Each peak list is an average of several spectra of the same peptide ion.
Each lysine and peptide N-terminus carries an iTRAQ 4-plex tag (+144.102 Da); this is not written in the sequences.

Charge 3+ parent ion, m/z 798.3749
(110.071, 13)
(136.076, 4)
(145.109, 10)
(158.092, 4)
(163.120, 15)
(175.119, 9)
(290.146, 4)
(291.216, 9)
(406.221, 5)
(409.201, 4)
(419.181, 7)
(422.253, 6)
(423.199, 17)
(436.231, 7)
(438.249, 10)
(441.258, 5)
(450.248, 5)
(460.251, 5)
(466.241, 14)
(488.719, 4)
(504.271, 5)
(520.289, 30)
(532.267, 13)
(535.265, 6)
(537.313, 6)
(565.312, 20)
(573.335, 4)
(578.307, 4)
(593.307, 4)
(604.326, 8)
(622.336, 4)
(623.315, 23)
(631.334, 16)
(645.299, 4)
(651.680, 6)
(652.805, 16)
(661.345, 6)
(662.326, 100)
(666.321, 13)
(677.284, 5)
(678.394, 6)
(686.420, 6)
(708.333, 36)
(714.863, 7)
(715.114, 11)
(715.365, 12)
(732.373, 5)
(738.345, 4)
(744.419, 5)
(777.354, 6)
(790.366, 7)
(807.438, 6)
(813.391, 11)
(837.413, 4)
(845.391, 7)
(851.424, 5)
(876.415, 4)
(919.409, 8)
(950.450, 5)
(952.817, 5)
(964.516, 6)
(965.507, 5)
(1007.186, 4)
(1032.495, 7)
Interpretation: TSPYDHMLPGAEHFAEYAGR
Assignment confidence: near certain
Elemental formula: C104[13C]3H153N28[15N]O32S | Explained intensity: 29% | Backbone bonds with an ion: 10 of 19 | Residues the ladder does not order: T1-Y4, P9-E12, A15-E16, Y17-G19
Peak labels:
(110.071, 13) imm(H)
(136.076, 4) imm(Y)
(145.109, 10) whole tag
(158.092, 4) y1-NH3
(163.120, 15) n/a
(175.119, 9) y1
(290.146, 4) n/a
(291.216, 9) n/a
(406.221, 5) n/a
(409.201, 4) n/a
(419.181, 7) n/a
(422.253, 6) n/a
(423.199, 17) b6^2
(436.231, 7) n/a
(438.249, 10) n/a
(441.258, 5) n/a
(450.248, 5) n/a
(460.251, 5) n/a
(466.241, 14) y4
(488.719, 4) b7^2
(504.271, 5) n/a
(520.289, 30) n/a
(532.267, 13) n/a
(535.265, 6) n/a
(537.313, 6) n/a
(565.312, 20) a4
(573.335, 4) n/a
(578.307, 4) n/a
(593.307, 4) b4
(604.326, 8) n/a
(622.336, 4) n/a
(623.315, 23) n/a
(631.334, 16) n/a
(645.299, 4) n/a
(651.680, 6) n/a
(652.805, 16) y12^2
(661.345, 6) n/a
(662.326, 100) n/a
(666.321, 13) y6
(677.284, 5) n/a
(678.394, 6) n/a
(686.420, 6) n/a
(708.333, 36) b5
(714.863, 7) n/a
(715.114, 11) n/a
(715.365, 12) n/a
(732.373, 5) n/a
(738.345, 4) n/a
(744.419, 5) n/a
(777.354, 6) n/a
(790.366, 7) n/a
(807.438, 6) n/a
(813.391, 11) y7
(837.413, 4) n/a
(845.391, 7) b6
(851.424, 5) n/a
(876.415, 4) n/a
(919.409, 8) n/a
(950.450, 5) y8
(952.817, 5) n/a
(964.516, 6) n/a
(965.507, 5) n/a
(1007.186, 4) n/a
(1032.495, 7) n/a

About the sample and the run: This one is from Plasmodium falciparum. The peptide ions were fragmented by HCD.